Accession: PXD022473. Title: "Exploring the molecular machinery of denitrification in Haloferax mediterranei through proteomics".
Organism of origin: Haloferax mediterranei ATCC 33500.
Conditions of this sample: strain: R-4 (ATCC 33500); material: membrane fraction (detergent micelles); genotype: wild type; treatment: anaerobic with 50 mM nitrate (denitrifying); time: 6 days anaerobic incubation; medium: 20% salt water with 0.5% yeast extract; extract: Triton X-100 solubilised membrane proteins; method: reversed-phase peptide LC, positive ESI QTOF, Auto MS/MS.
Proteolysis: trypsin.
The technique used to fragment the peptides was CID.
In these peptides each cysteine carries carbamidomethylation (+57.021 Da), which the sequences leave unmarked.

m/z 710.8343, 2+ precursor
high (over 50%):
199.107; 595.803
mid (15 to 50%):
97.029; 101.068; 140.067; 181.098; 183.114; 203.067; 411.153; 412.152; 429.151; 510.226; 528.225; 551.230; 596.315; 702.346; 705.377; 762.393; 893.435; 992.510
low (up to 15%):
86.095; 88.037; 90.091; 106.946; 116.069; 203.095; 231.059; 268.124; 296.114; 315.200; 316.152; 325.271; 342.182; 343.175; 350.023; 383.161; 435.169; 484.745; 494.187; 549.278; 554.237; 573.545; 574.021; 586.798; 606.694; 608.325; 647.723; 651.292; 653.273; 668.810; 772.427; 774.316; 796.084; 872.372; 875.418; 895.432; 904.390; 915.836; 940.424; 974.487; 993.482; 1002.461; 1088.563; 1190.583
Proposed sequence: DDPTVMGGVVESSK (very likely, 90%)
Molecular formula: C58H97N15O24S
Backbone bonds with an ion: 6 of 13
Protein: 3-ketoacyl-CoA thiolase (bktBa, I3RA72)
Residues: 249-262
Species: Haloferax mediterranei
Precursor neutral mass: 1419.654 Da
Order not shown by the fragments: P3-T4, G8-V9, V10-K14
Annotation: a1 (88.037); a2 (203.067); b2 (231.059); b4-H2O (411.153); b4 (429.151); b5 (528.225); y5 (549.278); y12-H2O 2+ (586.798); y12 2+ (595.803); y7 (705.377); y8 (762.393); b9 (872.372); y9-H2O (875.418); y9 (893.435); y10-H2O (974.487); y10 (992.510); y12 (1190.583)